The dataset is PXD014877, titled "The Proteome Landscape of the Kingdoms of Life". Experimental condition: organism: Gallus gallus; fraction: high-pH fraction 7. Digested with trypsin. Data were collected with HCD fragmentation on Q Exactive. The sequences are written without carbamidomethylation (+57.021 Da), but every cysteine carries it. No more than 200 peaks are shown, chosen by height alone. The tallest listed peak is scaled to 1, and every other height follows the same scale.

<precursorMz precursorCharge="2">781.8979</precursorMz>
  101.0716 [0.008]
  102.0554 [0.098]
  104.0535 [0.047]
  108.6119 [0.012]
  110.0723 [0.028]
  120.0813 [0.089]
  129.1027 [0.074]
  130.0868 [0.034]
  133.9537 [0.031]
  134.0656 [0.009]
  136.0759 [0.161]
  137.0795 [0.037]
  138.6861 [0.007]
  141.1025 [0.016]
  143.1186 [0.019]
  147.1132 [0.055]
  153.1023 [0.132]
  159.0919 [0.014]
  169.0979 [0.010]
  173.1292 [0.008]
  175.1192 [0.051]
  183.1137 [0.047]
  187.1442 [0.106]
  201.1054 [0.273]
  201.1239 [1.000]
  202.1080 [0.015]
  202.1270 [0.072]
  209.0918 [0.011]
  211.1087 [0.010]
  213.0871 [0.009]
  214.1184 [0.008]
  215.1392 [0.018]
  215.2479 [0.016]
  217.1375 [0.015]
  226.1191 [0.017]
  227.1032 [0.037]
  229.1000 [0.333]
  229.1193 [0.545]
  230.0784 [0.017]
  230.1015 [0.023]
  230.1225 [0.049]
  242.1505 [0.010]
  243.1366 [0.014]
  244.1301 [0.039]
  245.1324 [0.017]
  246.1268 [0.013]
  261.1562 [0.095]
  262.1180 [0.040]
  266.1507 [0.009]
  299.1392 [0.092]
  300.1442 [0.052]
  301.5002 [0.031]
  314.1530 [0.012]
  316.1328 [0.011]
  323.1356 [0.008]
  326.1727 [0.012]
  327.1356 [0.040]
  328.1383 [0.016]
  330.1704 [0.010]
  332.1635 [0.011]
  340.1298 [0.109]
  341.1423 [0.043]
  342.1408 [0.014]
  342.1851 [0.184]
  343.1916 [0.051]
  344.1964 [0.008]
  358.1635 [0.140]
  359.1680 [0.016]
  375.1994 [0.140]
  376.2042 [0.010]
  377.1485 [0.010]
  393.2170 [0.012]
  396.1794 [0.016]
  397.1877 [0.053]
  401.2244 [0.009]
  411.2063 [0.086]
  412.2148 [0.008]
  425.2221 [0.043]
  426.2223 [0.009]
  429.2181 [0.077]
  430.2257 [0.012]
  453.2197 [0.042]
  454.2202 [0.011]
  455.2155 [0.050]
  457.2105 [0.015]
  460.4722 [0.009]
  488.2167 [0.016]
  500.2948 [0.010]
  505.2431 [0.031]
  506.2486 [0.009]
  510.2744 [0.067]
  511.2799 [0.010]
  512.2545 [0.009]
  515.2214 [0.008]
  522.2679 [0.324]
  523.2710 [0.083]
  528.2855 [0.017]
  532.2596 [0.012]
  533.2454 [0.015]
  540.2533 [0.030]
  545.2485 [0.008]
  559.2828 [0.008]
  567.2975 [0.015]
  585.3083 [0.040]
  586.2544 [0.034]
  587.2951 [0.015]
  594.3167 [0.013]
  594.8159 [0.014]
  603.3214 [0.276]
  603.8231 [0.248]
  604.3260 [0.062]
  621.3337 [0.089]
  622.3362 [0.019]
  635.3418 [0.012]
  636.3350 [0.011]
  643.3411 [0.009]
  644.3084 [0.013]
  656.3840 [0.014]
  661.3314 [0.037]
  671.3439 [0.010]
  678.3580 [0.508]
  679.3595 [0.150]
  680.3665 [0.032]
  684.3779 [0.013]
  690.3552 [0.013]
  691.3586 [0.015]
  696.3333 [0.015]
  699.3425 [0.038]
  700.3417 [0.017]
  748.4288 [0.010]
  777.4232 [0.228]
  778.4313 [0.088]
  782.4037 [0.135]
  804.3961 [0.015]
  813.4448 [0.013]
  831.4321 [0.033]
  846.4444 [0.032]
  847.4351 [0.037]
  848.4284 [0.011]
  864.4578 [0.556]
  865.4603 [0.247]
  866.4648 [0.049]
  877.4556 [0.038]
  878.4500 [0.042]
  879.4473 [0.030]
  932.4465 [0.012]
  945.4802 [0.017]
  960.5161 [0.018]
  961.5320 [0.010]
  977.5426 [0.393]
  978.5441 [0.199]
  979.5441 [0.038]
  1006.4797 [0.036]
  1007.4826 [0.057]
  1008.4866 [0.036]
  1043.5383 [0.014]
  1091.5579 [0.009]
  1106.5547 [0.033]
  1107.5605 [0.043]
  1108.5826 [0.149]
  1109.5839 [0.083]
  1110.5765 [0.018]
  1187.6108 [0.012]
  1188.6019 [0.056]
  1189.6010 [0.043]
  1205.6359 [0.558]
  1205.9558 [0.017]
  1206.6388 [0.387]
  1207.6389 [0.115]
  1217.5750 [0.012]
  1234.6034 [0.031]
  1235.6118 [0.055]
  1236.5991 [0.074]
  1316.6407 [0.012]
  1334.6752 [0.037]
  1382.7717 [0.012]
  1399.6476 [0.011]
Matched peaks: 147.1132 y1 +K | 261.1562 y2 +N | 375.1994 y3 +N | 522.2679 y4 +F | 621.3337 y5 +V | 678.3580 y6 +G | 777.4232 y7 +V | 864.4578 y8 +S | 977.5426 y9 +L | 1108.5826 y10 +M | 1205.6359 y11 +P | 603.3214 y11^2+ | 1334.6752 y12 +E | 229.1193 b2 +DL | 358.1635 b3 +E | 455.2155 b4 +P | 586.2544 b5 +M | 699.3425 b6 +L | 1188.6019 b11 | 129.1027 y1-H2O | 130.0868 y1-NH3 | 244.1301 y2-NH3 | 505.2431 y4-NH3 | 661.3314 y6-NH3 | 846.4444 y8-H2O | 847.4351 y8-NH3 | 960.5161 y9-NH3 | 1091.5579 y10-NH3 | 594.3167 y11-H2O^2+ | 211.1087 b2-H2O | 1399.6476 b13-NH3 | 201.1239 a2 | 330.1704 a3 | 671.3439 a6 | 201.1054 int(PM-CO) | 209.0918 int(EP-H2O) | 215.1392 int(LE-CO) | 217.1375 int(ML-CO) | 227.1032 int(EP) | 229.1000 int(PM) | 243.1366 int(LE) | 245.1324 int(ML) | 262.1180 int(FN) | 314.1530 int(MLS-H2O) | 332.1635 int(MLS) | 342.1851 int(PML) | 429.2181 int(PMLS) | 528.2855 int(PMLSV) | 585.3083 int(PMLSVG) | 102.0554 immonium E | 104.0535 immonium M | 120.0813 immonium F | 202.1080 int(PM-CO) 13C | 202.1270 a2 13C | 230.1015 int(PM) 13C | 230.1225 b2 13C | 343.1916 int(PML) 13C | 344.1964 int(PML) 13C2 | 359.1680 b3 13C | 376.2042 y3 13C | 430.2257 int(PMLS) 13C | 506.2486 y4-NH3 13C | 523.2710 y4 13C | 594.8159 y11-H2O^2+ 13C | 603.8231 y11^2+ 13C | 604.3260 y11^2+ 13C2 | 622.3362 y5 13C | 679.3595 y6 13C | 680.3665 y6 13C2 | 700.3417 b6 13C | 778.4313 y7 13C | 865.4603 y8 13C | 866.4648 y8 13C2 | 978.5441 y9 13C | 979.5441 y9 13C2 | 1109.5839 y10 13C | 1189.6010 b11 13C | 1206.6388 y11 13C | 1207.6389 y11 13C2
Suggested sequence: DLEPMLSVGVFNNK (prob. 0.99)
Mods: none
Chemical formula: C69H111N17O22S
Calculated monoisotopic mass: 1561.7810 Da
Intensity explained: 77%
Cleavages seen: 12 of 13
Species: Gallus gallus
Residues the ladder does not order: D1-L2